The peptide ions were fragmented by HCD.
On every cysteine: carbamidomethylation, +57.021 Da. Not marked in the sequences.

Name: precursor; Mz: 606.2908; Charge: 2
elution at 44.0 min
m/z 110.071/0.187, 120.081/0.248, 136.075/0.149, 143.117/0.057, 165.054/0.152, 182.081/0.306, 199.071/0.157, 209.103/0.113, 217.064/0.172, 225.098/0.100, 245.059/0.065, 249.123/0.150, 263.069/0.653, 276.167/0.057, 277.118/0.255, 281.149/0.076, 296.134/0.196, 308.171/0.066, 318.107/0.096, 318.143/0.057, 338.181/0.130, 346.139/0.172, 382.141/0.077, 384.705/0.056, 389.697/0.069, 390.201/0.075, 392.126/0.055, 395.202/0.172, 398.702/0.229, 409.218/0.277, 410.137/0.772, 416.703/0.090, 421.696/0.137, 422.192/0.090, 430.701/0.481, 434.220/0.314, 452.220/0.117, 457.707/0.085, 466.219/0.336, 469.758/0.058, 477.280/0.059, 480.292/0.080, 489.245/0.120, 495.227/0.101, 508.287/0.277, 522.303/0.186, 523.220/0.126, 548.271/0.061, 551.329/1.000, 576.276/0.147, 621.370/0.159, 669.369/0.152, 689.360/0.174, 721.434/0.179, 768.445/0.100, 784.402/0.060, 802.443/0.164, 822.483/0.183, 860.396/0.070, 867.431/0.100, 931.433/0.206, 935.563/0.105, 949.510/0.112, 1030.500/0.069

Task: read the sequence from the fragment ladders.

The precursor's neutral mass is 1210.567 Da, given m/z 606.2908 and charge 2+.

y series | from C-terminus | start H2O + H+ (19.018):
y1 182.081: +163.063 = Y
y2 281.149: +99.068 = V
y4 489.245: +208.096 = a mass that would fit A + H
y5 576.276: +87.031 = S
y6 689.360: +113.084 = L/I
y7 802.443: +113.083 = L/I
y8 949.510: +147.067 = F
Step from the last y ion to MH+: 262.06 = a mass that would fit D + M(+15.99), or M + M

For the b series, read from the N-terminus and start from a proton (1.007):
b2 263.069: +262.062 = a mass that would fit D + M(+15.99), or M + M
b3 410.137: +147.068 = F
b4 523.220: +113.083 = L/I
b 860.396: +337.176 = a gap (residues unknown)
b 931.433: +71.037 = A
b 1030.500: +99.067 = V
Beyond the last b ion, up to the whole peptide (MH+, less water): 163.06 = Y

Across the two ladders, b 860.396 to the complement of y 489.245: 137.06 = H

These steps get as far as <262.062>FLLSHAVY, leaving the gaps open. Read L as L or I.

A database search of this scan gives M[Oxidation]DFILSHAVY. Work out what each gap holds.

The gap of 262.062 is M[Oxidation]D, calculated 262.062.
Calculated mass 1210.569 Da; observed 1210.567 Da.

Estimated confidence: very strong, 99%
Peak annotations: 110.071 is Imm-H, 120.081 is Imm-F, 136.075 is Imm-Y, 182.081 is y1, 199.071 is b2-CH4SO, 209.103 is internal HA, 225.098 is internal SH, 245.059 is b2-H2O, 263.069 is b2, 281.149 is y2, 296.134 is internal SHA, 308.171 is internal HAV, 338.181 is internal LSH, 346.139 is b3-CH4SO, 382.141 is a3, 392.126 is b3-H2O, 395.202 is internal SHAV, 409.218 is internal LSHA, 410.137 is b3, 421.696 is b7-H2O++, 430.701 is b7++, 466.219 is b8++, 489.245 is y4, 495.227 is a4, 523.220 is b4, 576.276 is y5, 689.360 is y6, 802.443 is y7, 860.396 is b7, 867.431 is b8-CH4SO, 931.433 is b8, 949.510 is y8, 1030.500 is b9